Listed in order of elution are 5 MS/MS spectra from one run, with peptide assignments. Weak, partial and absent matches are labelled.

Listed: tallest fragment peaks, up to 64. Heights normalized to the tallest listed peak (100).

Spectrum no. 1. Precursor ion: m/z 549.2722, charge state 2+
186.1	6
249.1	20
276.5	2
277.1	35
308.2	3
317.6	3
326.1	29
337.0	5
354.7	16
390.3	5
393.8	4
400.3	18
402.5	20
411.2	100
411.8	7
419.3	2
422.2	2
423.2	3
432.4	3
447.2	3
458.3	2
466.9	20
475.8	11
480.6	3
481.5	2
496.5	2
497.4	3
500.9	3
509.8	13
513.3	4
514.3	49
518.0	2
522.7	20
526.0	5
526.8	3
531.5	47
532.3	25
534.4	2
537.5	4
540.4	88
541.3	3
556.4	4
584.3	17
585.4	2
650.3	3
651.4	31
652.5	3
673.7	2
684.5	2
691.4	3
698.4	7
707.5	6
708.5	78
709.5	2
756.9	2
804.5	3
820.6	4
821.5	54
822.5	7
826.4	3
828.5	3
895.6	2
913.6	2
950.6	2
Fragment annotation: 400.3 y4 | 514.3 y5 | 651.4 y6 | 708.5 y7 | 354.7 y7++ | 821.5 y8 | 411.2 y8++ | 475.8 y9++ | 277.1 b2 | 390.3 b3 | 447.2 b4 | 584.3 b5 | 698.4 b6 | 826.4 b8 | 913.6 b9 | 691.4 y7-NH3 | 804.5 y8-NH3 | 402.5 y8-H2O++ | 466.9 y9-H2O++ | 419.3 a4 | 556.4 a5 | 249.1 a2 or y5-H2O++ | 326.1 y6++ or y3-NH3 | 540.4 parent-H2O++ | 585.4 b5 13C | 652.5 y6 13C | 709.5 y7 13C | 822.5 y8 13C
Call: FELGHNGASR[Label:13C(6)15N(4)]
Certainty: 99%
Residues the ladder does not order: G7-A8

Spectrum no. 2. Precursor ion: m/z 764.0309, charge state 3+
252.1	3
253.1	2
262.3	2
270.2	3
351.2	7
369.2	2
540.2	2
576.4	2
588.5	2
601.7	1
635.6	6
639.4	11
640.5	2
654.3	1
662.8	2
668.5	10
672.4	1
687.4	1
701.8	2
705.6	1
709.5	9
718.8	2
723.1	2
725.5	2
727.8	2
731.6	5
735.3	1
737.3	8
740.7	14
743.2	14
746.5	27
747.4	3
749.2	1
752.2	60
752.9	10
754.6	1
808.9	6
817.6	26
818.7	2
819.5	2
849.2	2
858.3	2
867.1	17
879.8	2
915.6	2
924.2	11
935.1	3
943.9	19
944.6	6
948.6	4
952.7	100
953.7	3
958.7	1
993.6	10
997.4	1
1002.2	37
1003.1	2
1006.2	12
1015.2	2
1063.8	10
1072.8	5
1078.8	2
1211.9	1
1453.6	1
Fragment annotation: 576.4 y5 | 819.5 y7 | 948.6 y8 | 709.5 y12++ | 817.6 y14++ | 867.1 y15++ | 924.2 y16++ | 952.7 y17++ | 635.6 y17+++ | 1002.2 y18++ | 668.5 y18+++ | 1015.2 b18++ | 1072.8 b19++ | 270.2 b2-H2O | 639.4 b6-H2O | 1006.2 b18-H2O++ | 943.9 y17-H2O++ or y17-NH3++ | 640.5 b6-H2O 13C
Call: [Carbamidomethyl]-ETVGNVTDNKNLENEGKEDK
Certainty: 70%
Close rivals: something unlisted, 30%

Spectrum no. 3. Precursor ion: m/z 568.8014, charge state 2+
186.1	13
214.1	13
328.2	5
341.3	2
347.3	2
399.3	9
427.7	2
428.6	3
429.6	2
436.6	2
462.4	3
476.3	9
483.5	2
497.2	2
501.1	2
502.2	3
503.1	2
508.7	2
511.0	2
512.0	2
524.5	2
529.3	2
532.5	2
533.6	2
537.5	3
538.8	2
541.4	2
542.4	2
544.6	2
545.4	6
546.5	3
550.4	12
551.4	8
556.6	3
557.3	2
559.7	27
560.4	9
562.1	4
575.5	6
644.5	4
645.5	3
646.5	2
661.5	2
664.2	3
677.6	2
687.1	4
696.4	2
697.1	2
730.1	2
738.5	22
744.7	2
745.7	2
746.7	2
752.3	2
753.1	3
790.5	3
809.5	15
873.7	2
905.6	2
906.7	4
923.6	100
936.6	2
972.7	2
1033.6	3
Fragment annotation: 347.3 y3 | 476.3 y4 | 575.5 y5 | 738.5 y6 | 809.5 y7 | 923.6 y8 | 462.4 y8++ | 512.0 y9++ | 214.1 b2 | 328.2 b3 | 399.3 b4 | 661.5 b6 | 790.5 b7 | 905.6 y8-H2O | 545.4 b5-NH3 | 186.1 a2 | 559.7 parent-H2O++
Call: [Carbamidomethyl]-GVNAYVETVK
Certainty: 80%
Close rivals: something unlisted, 20%

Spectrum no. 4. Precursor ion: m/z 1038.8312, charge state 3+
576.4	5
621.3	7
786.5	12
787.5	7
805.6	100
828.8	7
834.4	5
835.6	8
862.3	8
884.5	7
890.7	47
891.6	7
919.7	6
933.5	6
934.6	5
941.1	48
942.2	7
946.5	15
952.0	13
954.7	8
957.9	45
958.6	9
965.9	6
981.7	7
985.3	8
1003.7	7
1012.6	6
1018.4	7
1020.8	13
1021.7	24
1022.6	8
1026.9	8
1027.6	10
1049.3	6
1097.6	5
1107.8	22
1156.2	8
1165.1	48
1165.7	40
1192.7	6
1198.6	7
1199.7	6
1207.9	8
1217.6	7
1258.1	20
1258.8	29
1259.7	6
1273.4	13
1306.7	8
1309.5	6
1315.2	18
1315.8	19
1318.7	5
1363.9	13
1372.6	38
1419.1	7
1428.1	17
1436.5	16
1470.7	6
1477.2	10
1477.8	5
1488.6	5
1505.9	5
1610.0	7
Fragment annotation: 621.3 y5 | 835.6 y7 | 1610.0 y14 | 805.6 y14++ | 890.7 y16++ | 941.1 y17++ | 1107.8 y19++ | 1165.1 y20++ | 1258.1 y21++ | 1315.2 y22++ | 1372.6 y23++ | 1436.5 y24++ | 957.9 y24+++ | 786.5 b6 | 1026.9 b17++ | 1470.7 b25++ | 1488.6 b12-NH3 | 787.5 b6 13C
Call: [Carbamidomethyl]-DAQNNWDFWTGLPEALHQVTILMSDR
Certainty: 55%
Close rivals: D[Carbamidomethyl]AQNNWDFWTGLPEALHQVTILMSDR, 10%; something unlisted, 35%
Same sequence; the site is what is uncertain.

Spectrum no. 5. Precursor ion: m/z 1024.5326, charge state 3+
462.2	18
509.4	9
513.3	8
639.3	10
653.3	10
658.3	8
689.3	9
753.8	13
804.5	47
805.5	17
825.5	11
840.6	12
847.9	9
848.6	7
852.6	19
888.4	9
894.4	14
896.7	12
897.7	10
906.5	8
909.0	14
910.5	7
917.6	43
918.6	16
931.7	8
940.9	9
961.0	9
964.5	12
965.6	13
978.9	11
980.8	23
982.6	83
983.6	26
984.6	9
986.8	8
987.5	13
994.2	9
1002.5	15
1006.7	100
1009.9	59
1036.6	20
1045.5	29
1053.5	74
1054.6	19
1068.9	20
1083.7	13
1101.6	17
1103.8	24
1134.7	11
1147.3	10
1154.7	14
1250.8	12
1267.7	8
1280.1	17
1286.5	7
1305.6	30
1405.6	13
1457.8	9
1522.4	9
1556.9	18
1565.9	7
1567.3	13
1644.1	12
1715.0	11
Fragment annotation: 462.2 y4 | 689.3 y6 | 804.5 y7 | 917.6 y8 | 1103.8 y10 | 1250.8 y11 | 1565.9 y14 | 896.7 y16++ | 961.0 y17++ | 1009.9 y18++ | 1045.5 y19++ | 1101.6 y20++ | 1280.1 y23++ | 513.3 b5 | 982.6 b9 | 1053.5 b10 | 753.8 b14++ | 1305.6 b24++ | 1405.6 b26++ | 852.6 b8-NH3 | 964.5 b9-H2O | 965.6 b9-NH3 | 1068.9 b20-H2O++ | 805.5 y7 13C | 918.6 y8 13C | 983.6 b9 13C | 1054.6 b10 13C
Call: AVENVNEIIAPEIIEGEFSVLDQVSIDK selected as M+1
Certainty: 70%
Close rivals: AVENVN[Deamidated]EIIAPEIIEGEFSVLDQVSIDK, 5%; something unlisted, 25%
Either deamidation, or the instrument picked a heavier isotope.

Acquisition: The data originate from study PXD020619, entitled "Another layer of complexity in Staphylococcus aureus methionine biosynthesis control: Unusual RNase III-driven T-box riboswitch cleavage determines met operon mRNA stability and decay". The material is from Staphylococcus aureus subsp. aureus str. Newman. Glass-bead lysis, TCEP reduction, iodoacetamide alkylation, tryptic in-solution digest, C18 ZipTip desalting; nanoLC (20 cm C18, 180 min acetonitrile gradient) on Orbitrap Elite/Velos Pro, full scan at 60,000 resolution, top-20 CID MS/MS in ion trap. Proteins were proteolysed with trypsin. The fragments were produced by CID. Low-resolution MS/MS; allow 0.5 m/z on fragment masses.